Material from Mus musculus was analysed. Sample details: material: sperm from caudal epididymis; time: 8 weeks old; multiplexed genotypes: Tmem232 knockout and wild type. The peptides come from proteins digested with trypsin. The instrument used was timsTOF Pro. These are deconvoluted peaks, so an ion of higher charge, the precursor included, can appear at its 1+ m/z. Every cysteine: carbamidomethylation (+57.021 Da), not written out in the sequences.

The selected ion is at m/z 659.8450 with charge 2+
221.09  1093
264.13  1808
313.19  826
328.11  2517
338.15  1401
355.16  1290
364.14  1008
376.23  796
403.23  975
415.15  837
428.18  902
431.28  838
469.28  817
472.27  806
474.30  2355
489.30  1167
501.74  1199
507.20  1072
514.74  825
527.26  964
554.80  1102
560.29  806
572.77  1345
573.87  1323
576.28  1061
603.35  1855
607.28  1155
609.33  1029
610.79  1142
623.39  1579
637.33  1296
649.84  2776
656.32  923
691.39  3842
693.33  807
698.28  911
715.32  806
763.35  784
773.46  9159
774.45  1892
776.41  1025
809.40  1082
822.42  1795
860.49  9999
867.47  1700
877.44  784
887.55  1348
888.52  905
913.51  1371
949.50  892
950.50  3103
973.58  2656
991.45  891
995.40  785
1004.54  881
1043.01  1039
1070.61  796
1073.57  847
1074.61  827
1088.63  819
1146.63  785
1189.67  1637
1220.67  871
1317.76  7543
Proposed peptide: DTELSLGEVISR - probable
Modifications: none
Formula: C55H95N15O22
Monoisotopic mass: 1317.6776 Da
Mass error: -1.6 ppm
Share of listed intensity explained: 28%
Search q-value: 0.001
Protein match: Nesprin-2 (Syne2, Q6ZWQ0)
Taxon: Mus musculus
Precursor neutral mass: 1317.675 Da
Fragment assignments: y8 at 860.49; y7 at 773.46; y9 at 973.58; b3-H2O at 328.11; y4 at 474.30; y5 at 603.35